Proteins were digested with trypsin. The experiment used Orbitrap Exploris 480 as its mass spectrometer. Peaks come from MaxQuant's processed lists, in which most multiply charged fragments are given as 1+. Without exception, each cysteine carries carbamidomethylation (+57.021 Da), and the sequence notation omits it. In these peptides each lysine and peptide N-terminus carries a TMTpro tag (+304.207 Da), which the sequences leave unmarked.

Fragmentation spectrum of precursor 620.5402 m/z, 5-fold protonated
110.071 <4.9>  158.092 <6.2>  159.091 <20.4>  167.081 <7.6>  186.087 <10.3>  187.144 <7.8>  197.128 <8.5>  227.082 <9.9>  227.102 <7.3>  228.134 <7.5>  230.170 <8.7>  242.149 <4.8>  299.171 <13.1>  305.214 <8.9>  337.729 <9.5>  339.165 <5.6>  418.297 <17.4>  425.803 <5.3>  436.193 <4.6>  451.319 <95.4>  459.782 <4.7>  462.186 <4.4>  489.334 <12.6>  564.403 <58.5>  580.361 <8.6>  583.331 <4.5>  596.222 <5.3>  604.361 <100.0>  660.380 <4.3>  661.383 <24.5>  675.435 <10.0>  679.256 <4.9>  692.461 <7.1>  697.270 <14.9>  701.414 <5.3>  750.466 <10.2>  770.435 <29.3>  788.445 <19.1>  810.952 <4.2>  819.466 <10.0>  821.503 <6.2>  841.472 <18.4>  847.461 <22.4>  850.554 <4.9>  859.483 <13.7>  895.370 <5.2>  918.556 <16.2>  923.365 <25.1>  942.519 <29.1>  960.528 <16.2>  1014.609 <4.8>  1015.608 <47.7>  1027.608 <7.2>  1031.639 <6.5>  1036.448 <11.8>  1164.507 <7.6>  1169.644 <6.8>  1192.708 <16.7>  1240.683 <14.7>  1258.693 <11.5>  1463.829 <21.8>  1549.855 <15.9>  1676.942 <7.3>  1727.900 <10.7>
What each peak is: y1 at 451.319 | y2 at 564.403 | y3 at 692.461 | y6 at 1031.639 | y12 at 1727.900 | b1 at 418.297 | b2 at 489.334 | b3 at 604.361 | b4 at 701.414 | b5 at 788.445 | b6 at 859.483 | b7 at 960.528 | b10 at 1258.693 | y3-NH3 at 675.435 | y6-NH3 at 1014.609 | b5-H2O at 770.435 | b6-H2O at 841.472 | b7-H2O at 942.519 | b9-H2O at 1169.644 | b10-H2O at 1240.683 | int(NA-CO) at 158.092 | int(NA) at 186.087 | int(PE) at 227.102 | int(LN) at 228.134 | int(LQ) at 242.149 | int(LNA) at 299.171 | int(PNSH) at 436.193 | int(PNSHC) at 596.222 | int(PNSHCT) at 697.270 | Imm-H at 110.071 | whole tag at 305.214
Match: LADPSATLNALPNSHCTPELQLK (99%)
Chemical formula: C123[13C]14H226N32[15N]4O42S
Share of listed intensity explained: 60%
Bonds covered: 13 of 22
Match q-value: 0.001
Precursor neutral mass: 3097.665 Da
Order not shown by the fragments: L8-A10, P12-T17, P18-L20